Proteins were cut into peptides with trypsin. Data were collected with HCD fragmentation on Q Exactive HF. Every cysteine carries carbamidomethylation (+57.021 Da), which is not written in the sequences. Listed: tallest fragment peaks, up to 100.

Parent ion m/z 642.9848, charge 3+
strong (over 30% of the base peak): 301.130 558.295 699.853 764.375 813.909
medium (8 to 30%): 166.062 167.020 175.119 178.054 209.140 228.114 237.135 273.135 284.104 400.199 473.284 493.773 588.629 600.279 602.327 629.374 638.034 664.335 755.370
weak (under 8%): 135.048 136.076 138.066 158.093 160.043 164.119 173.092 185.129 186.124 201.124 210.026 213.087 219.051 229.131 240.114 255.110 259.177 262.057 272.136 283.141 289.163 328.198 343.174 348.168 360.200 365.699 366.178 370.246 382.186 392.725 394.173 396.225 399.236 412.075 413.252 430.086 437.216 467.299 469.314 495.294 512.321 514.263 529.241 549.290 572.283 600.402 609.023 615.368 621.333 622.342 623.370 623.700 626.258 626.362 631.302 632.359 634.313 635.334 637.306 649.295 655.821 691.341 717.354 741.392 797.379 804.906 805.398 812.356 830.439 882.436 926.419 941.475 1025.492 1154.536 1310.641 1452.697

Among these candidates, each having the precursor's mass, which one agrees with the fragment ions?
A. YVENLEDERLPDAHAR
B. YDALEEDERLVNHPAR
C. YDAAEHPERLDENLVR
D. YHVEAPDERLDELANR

(D)

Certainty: very strong, 99%
Explained peaks: 813.909: y14++, 301.130: b2+, 558.295: y9++, 764.375: y13++, 699.853: y12++, 400.199: b3+, 273.135: a2+, 588.629: y15+++, 175.119: y1+, 602.327: y5+, 664.335: y11++, 600.279: b5+, 755.370: y13-H2O++, 209.140: internal HV-CO, 237.135: internal HV, 493.773: y8++, 473.284: y4+, 549.290: y9-H2O++, 136.076: imm Y, 655.821: y11-NH3++, 805.398: y14-NH3++, 830.439: y7+, 717.354: y6+, 529.241: b4+, 691.341: y12-NH3++, 272.136: y2-NH3+, 882.436: y15++, 514.263: internal DERL, 437.216: internal HVEA, 158.093: y1-NH3+, 360.200: y3+, 804.906: y14-H2O++, 812.356: b7+, 1310.641: y11-NH3+, 382.186: b3-H2O+, 348.168: internal HVE-H2O, 289.163: y2+, 366.178: internal HVE, 637.306: precursor-NH3+++, 343.174: y3-NH3+, 399.236: internal ERL, 213.087: internal PD, 185.129: internal LA, 572.283: a5+